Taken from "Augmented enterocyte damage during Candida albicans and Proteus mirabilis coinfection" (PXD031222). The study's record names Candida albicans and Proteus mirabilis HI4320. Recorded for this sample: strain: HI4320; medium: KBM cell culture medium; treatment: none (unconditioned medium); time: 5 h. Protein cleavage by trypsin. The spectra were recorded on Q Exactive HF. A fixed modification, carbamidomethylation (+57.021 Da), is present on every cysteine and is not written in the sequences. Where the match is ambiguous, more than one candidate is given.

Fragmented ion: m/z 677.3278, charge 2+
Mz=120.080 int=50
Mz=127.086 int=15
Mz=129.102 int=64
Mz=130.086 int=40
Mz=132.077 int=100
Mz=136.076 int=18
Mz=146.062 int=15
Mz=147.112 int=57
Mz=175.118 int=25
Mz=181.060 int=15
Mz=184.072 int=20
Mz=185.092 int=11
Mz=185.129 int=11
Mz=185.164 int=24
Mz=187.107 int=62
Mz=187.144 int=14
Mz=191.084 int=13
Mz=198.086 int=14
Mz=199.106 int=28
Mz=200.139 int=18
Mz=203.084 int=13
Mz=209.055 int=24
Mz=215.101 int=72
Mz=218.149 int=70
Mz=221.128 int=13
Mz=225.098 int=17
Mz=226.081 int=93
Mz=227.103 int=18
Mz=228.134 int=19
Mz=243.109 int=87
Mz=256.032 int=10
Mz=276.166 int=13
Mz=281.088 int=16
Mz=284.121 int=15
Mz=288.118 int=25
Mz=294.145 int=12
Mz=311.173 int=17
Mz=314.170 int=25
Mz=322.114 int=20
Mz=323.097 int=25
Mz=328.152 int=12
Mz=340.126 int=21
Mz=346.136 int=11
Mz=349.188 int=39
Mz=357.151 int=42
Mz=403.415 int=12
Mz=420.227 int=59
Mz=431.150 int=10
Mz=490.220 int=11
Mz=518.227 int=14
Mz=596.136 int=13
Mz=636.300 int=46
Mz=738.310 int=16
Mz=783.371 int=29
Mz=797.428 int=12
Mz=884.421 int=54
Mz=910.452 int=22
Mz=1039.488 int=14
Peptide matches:
* NQNLTFSEAMAK | very strong, 99%
PTMs: none
Calculated mass: 1352.6395 Da
Mass error: +1.2 ppm
Matched intensity: 51%
Cleavages seen: 9 of 11
Organism: Proteus mirabilis
Stretches of unproven order: N1-Q2, S7-E8
Fragment assignments:
y1	147.112
y2	218.149
y3	349.188
y4	420.227
y6	636.300
y7	783.371
y8	884.421
b2	243.109
b3	357.151
y1-H2O	129.102
y1-NH3	130.086
y2-H2O	200.139
b2-H2O	225.098
b2-NH3	226.081
b3-NH3	340.126
AM internal	203.084
NL internal	228.134
SEA internal	288.118
imm F	120.080